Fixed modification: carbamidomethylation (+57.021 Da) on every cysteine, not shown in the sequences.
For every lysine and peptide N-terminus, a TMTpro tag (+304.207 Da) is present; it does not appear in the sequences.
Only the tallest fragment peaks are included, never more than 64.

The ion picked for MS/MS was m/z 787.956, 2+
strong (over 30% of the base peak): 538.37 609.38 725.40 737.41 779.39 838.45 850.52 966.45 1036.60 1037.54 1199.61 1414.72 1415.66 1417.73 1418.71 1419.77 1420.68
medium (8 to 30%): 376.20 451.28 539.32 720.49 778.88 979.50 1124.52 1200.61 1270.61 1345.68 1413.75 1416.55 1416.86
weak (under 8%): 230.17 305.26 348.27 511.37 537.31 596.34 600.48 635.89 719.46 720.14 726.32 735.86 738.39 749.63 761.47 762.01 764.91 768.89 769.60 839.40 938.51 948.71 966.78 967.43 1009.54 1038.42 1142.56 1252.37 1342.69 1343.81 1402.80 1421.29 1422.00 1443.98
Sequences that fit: {"AYGEIQASK": "99%"}
Modifications: only the fixed ones; Formula: C58[13C]14H117N13[15N]4O21; Calculated monoisotopic mass: 1573.8961 Da; Cleavages seen: 8 of 8; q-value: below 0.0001; From protein: Sugar ABC transporter, sugar-binding protein (KY5_1999c, A0A291Q6B2); Residues whose order the peaks leave open: none
Labelled peaks: 451.28 is y1; 538.37 is y2; 609.38 is y3; 737.41 is y4; 850.52 is y5; 979.50 is y6; 1036.60 is y7; 1199.61 is y8; 600.48 is y8++; 376.20 is b1; 539.32 is b2; 596.34 is b3; 725.40 is b4; 838.45 is b5; 966.45 is b6; 1037.54 is b7; 1124.52 is b8; 719.46 is y4-H2O; 720.49 is y4-NH3; 348.27 is a1; 511.37 is a2; 938.51 is a6; 1009.54 is a7; 779.39 is p-H2O++; 726.32 is b4 isotope; 738.39 is y4 isotope; 839.40 is b5 isotope; 1038.42 is b7 isotope; 1200.61 is y8 isotope

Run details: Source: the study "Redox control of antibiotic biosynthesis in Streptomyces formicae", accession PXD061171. Organism: Streptomyces formicae. Experimental condition: material: whole-cell biomass; medium: SFM agar; time: 5 days growth. Digestion of the proteins employed trypsin. MS2 spectra: CID, acquired on Orbitrap Eclipse. Expect fragment mass errors of up to 0.5 m/z.